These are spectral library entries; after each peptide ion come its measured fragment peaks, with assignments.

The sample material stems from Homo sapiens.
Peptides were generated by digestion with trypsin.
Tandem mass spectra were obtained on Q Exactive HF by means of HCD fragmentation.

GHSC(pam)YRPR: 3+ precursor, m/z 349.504
<pre>
84.0450|9
84.0814|28
86.0970|11
101.0713|4
102.0554|11
110.0716|24 H immonium
112.0873|5 R-NH3 immonium
120.0811|3
122.0716|9
129.1025|23
130.0499|4
130.0866|8
131.0817|13
136.0759|11 Y immonium
147.1130|12
150.0666|8
159.0764|5
166.0610|3
167.0929|24 a2
175.1191|10 y1
178.0612|16
186.1234|3
195.0880|27 b2
197.1285|3
234.0910|6 internal SC(pam)-CO
234.1450|4
257.1624|5
258.1451|10
262.0868|4 internal SC(pam)
272.1721|11 y2
275.1727|5
283.6569|3
296.1714|3 y4^2+
299.6640|4
305.1841|3
319.1342|7
324.4933|17
326.1281|5
330.4964|33 y7^3+
337.8247|19
343.5000|11 prec-H2O^3+
366.1763|3
373.2202|4
374.6813|3 y5-NH3^2+
376.2192|5
383.1985|11 y5^2+
388.2566|4
397.1654|3
397.2274|4
411.2478|4 y3-NH3
417.7061|3 y6-H2O^2+
418.1965|4 y6-NH3^2+
426.7110|100 y6^2+
431.7038|6
495.2354|3 y7^2+
499.2932|3
501.2675|5
514.3052|3
517.2997|4
539.2827|10
574.3082|10 y4-NH3
581.2477|3 internal SC(pam)YR
610.3217|3
696.3098|3
</pre>
Match confidence: good

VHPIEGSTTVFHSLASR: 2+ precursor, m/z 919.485
<pre>
129.1026|20
136.0761|13
147.1130|9
166.0611|35
175.1189|30 y1
183.1494|20 internal PI-CO
201.1232|19 internal TV
209.1398|17 a2
211.1441|12 internal PI
220.1080|30
225.0984|36 internal HS
229.1182|9
237.1349|79 b2
243.1342|13 internal IE
340.1895|10 internal PIE
372.1664|11 internal FHS
533.3051|10 y5
670.3651|10 y6
696.3463|14 y13^2+
779.3597|9
788.3668|9
792.4229|10 y15-H2O^2+
801.4198|89 y15^2+
804.4205|16
817.4413|21 y7
822.4189|18
843.4039|9
860.9404|14 y16-H2O^2+
869.9467|9 y16^2+
870.4505|11 y16^2+ isotope
875.4595|10
881.1052|9
888.4537|12
890.4332|9
901.5052|11
902.4424|16
910.4128|13
913.4357|21
913.7632|16
914.1013|11
921.5105|10
1017.5619|11
1020.5382|15
1049.4584|11
1077.5020|22
1078.5022|35
1101.5504|12
1118.5891|11 y10
1128.5580|9
1149.5713|13
1150.5909|15 b11-H2O
1191.5797|12
1192.5978|10
1193.5775|9
1205.6281|9 y11
1208.0503|14
1262.6508|30 y12
1264.6021|13
1266.6158|33
1292.6534|9
1345.7426|9
1391.6932|29 y13
1504.8009|9
1601.8339|100 y15
</pre>
Match confidence: firm